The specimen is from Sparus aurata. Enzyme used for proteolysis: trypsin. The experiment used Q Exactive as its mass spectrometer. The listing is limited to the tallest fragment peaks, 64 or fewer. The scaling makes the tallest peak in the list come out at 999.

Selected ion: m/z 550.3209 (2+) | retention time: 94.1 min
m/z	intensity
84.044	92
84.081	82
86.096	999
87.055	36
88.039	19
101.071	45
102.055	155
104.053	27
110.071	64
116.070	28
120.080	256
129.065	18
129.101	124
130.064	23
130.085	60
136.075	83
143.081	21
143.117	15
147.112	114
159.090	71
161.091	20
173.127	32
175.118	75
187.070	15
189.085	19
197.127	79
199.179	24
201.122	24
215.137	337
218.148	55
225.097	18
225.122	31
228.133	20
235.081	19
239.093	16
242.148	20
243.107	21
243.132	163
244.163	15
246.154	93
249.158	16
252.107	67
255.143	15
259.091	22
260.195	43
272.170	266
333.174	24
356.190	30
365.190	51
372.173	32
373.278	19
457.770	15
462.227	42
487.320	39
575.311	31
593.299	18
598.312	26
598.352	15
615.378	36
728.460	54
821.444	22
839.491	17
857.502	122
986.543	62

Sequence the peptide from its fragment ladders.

The precursor m/z of 550.3209 at charge 2+ translates to a neutral mass of 1098.627 Da.

y-ion series, C-terminus onward, starting at 19.018 (water plus a proton):
y1 147.112: +128.094 = K
y2 260.195: +113.083 = L/I
y3 373.278: +113.083 = L/I
y4 487.320: +114.042 = N
y5 615.378: +128.058 = Q
y6 728.460: +113.082 = L/I
y7 857.502: +129.042 = E
y8 986.543: +129.041 = E
From the last y ion up to MH+: 113.09 = L/I

Beginning at a proton (1.007), read the b ions from the N-terminus:
b2 243.132: +242.125 = a gap that fits E + L/I, or K + N (order open)
b3 372.173: +129.041 = E

IEELQNLLK is the matched peptide, and its calculated mass is 1098.628 Da. The mass differences alone cannot distinguish L from I.

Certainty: confident
Assignments:
imm E-H2O: 84.044
imm K-NH3: 84.081
imm L/I: 86.096
imm N: 87.055
imm Q: 101.071
imm E: 102.055
y1-H2O: 129.101
y1-NH3: 130.085
y1: 147.112
a2: 215.137
b2-H2O: 225.122
int(NL): 228.133
int(LQ): 242.148
int(QN): 243.107
b2: 243.132
y4²⁺: 244.163
int(EE): 259.091
y2: 260.195
int(LQN): 356.190
b3: 372.173
y3: 373.278
y4: 487.320
y5-NH3: 598.352
y5: 615.378
y6: 728.460
y7-H2O: 839.491
y7: 857.502
y8: 986.543